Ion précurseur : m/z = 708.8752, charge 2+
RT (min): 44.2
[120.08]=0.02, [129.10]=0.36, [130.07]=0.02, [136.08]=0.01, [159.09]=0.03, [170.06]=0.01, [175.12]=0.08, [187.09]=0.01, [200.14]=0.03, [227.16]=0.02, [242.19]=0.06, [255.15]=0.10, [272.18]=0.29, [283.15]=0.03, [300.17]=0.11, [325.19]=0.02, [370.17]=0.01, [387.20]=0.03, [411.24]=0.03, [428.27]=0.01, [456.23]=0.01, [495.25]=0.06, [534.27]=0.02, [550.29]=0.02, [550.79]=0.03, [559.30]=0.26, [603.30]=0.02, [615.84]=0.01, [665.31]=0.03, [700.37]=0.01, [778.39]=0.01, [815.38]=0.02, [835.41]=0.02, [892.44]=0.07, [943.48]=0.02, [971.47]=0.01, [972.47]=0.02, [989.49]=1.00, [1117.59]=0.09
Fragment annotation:
175.12  y1
387.20  y3
534.27  y4
665.31  y5
778.39  y6
835.41  y7
892.44  y8
989.49  y9
495.25  y9 2+
1117.59  y10
559.30  y10 2+
615.84  y11 2+
300.17  b2
370.17  y3-NH3
971.47  y9-H2O
972.47  y9-NH3
550.29  y10-H2O 2+
550.79  y10-NH3 2+
411.24  b3-NH3
272.18  a2
700.37  parent-NH3 2+
242.19  int LK
325.19  int PGGL
456.23  int PGGLM
603.30  int PGGLMF
120.08  imm. F
159.09  imm. W
Match: WLKPGGLMFPDR [99%]
Modifications: none
Chemical formula: C67H101N17O15S
Precursor mass error: -1.8 ppm
Share of listed intensity explained: 78%
Cleavages seen: 10 of 11
Protein: Protein arginine N-methyltransferase 8 (PRMT8, Q9NR22)
Residues: 207-218
Species: Homo sapiens
Precursor neutral mass: 1415.736 Da
Order not shown by the fragments: P10-D11

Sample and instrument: Taxonomy: Homo sapiens. Proteolysis was carried out with trypsin. Ions fragmented via HCD.